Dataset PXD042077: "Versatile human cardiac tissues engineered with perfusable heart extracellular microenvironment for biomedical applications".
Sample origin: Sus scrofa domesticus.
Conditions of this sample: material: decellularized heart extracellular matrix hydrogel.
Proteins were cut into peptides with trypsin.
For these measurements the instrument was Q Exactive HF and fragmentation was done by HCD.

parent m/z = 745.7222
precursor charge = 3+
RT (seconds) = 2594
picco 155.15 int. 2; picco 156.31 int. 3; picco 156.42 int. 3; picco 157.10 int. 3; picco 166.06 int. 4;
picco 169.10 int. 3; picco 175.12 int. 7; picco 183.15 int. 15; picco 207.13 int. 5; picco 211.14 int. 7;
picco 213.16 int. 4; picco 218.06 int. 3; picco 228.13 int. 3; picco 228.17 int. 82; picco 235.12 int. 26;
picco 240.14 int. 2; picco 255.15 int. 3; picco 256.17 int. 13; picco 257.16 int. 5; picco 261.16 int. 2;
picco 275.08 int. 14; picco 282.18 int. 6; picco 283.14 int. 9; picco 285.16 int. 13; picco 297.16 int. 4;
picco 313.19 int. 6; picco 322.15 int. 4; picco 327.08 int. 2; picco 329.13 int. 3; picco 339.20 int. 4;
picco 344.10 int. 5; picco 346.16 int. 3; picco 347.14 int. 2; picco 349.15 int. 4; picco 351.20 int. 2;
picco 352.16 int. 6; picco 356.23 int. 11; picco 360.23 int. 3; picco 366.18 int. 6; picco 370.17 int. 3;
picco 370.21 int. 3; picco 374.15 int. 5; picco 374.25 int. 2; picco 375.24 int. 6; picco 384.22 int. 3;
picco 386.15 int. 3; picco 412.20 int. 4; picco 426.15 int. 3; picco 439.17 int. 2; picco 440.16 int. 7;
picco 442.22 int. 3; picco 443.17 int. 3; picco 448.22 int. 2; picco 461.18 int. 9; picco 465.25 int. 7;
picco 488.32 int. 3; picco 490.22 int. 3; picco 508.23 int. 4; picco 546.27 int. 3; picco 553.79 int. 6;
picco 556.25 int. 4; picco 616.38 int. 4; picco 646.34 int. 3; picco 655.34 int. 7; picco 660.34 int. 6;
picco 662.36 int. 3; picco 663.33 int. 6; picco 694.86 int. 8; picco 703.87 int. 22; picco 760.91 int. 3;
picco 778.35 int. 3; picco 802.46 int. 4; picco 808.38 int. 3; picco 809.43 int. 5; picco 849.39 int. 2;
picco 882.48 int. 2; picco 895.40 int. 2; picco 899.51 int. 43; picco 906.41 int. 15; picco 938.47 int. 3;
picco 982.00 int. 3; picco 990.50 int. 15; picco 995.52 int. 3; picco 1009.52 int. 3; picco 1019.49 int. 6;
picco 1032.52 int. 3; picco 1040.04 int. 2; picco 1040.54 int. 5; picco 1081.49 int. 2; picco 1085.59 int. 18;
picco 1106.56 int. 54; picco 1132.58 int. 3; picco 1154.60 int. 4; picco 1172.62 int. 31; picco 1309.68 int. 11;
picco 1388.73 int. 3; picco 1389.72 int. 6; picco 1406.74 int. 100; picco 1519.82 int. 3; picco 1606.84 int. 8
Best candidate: (cam)-VVGGC(cam)VSIPHSWPWQISLR
Probability correct: 85%
Alternatives: none close
Chemical formula: C102H155N29O26S; Intensity explained: 62%; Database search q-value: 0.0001; Precursor neutral mass: 2234.145 Da; Order taken from the database: C5-V6, S17-L18
Explained peaks:
- y1, 175.12
- y3, 375.24
- y4, 488.32
- y5, 616.38
- y6, 802.46
- y7, 899.51
- y8, 1085.59
- y9, 1172.62
- y10, 1309.68
- y10 2+, 655.34
- y11, 1406.74
- y11 2+, 703.87
- y12, 1519.82
- y13, 1606.84
- y17 2+, 990.50
- y18 2+, 1040.04
- b1, 157.10
- b2, 256.17
- b3, 313.19
- b4, 370.21
- y7-NH3, 882.48
- y9-H2O, 1154.60
- y10-H2O 2+, 646.34
- y11-H2O, 1388.73
- y11-NH3, 1389.72
- y11-H2O 2+, 694.86
- a2, 228.17
- internal IP-CO, 183.15
- internal PH-CO, 207.13
- internal IP, 211.14
- internal GC(cam), 218.06
- internal PH, 235.12
- internal GGC(cam), 275.08
- internal PHS, 322.15
- internal C(cam)VS-H2O, 329.13
- internal C(cam)VS, 347.14
- internal VGGC(cam), 374.15
- internal PHSW, 508.23
- y18 2+ 13C, 1040.54